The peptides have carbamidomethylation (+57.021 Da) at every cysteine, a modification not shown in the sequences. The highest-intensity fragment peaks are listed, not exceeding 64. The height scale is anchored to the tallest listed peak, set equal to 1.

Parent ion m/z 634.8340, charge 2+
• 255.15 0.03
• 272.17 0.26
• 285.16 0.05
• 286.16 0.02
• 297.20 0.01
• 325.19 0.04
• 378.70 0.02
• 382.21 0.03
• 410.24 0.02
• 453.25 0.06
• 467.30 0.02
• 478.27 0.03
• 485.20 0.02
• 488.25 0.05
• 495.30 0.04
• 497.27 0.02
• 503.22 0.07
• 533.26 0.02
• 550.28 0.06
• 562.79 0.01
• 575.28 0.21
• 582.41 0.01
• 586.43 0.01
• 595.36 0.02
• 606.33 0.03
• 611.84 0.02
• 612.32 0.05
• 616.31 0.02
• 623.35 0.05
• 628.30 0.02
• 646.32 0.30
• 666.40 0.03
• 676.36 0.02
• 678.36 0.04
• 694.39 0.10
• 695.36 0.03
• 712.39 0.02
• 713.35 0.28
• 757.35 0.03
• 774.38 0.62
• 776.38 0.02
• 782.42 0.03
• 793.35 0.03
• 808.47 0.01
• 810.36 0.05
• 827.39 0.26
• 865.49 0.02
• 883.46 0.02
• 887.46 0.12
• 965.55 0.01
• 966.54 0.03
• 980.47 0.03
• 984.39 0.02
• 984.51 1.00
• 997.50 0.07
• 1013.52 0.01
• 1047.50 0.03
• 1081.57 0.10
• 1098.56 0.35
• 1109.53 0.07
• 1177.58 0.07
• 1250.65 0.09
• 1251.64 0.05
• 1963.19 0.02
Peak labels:
255.15 y2-NH3
272.17 y2
285.16 b3
325.19 INP internal
382.21 b4
410.24 PIQA internal
453.25 NPIQ internal
467.30 a5
478.27 b5-NH3
488.25 y4
495.30 b5
497.27 PIQAS internal
575.28 y5
595.36 a6
606.33 y11++
623.35 b6
628.30 y6-H2O
646.32 y6
666.40 a7
694.39 b7
757.35 y7-NH3
774.38 y7
887.46 y8
980.47 b10-NH3
984.51 y9
997.50 b10
1098.56 y10
Hits:
- GINPIQASTDPR [99%]
Calculated monoisotopic mass: 1267.6521 Da
Precursor error: +1.1 ppm

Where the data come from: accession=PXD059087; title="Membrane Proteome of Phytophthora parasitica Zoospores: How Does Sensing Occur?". The sample was prepared from Phytophthora nicotianae. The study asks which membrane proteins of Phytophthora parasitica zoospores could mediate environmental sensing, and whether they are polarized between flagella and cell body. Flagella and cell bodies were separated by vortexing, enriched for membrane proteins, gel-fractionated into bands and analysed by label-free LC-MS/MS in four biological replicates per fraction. Enzyme used for proteolysis: trypsin. Instrument of acquisition: timsTOF Pro.